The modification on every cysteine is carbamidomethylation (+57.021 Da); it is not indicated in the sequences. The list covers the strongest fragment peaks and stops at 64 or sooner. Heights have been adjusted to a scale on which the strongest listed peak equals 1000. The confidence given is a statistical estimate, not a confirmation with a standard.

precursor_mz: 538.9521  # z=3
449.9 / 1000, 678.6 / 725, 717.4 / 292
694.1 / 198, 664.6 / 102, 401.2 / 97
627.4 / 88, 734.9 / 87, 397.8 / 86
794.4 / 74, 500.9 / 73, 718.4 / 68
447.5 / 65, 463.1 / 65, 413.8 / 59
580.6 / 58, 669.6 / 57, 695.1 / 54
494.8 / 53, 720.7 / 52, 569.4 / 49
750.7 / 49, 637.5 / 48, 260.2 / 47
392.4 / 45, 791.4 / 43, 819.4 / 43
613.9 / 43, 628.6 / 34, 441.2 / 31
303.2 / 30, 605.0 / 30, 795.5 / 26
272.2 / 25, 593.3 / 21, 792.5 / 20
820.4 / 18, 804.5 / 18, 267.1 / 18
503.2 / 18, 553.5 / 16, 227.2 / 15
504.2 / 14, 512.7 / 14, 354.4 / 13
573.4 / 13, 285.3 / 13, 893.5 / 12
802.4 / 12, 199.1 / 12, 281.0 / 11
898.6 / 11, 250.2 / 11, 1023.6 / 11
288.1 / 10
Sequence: LRELDRN[Deamidated]GSPSEIK
Probability: 0.98
PTMs: deamidation on N7
Calculated monoisotopic mass: 1613.8373 Da
Share of listed intensity explained: 62%
Cleavages seen: 6 of 13
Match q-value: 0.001
Source protein: Repressor Rok (rok, O34857)
Residues: 37-50
Order taken from the database: L1-D5, G8-S11
Interpreted peaks:
b7²⁺	449.9
b12²⁺	678.6
y7	717.4
y12-H2O²⁺	664.6
b5	627.4
b13²⁺	734.9
y7+i	718.4
y9²⁺	494.8
y2	260.2
b6²⁺	392.4
b11²⁺	613.9
b5+i	628.6

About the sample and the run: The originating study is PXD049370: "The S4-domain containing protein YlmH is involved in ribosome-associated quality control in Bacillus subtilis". Source organism: Bacillus subtilis subsp. subtilis str. 168. The sample: strain: 168; material: cells; medium: LB; extract: anti-FLAG affinity pull-down, in-gel tryptic digest. The digestion used trypsin. What were the spectra measured on? Q Exactive Plus. Low-resolution MS/MS; allow 0.5 m/z on fragment masses.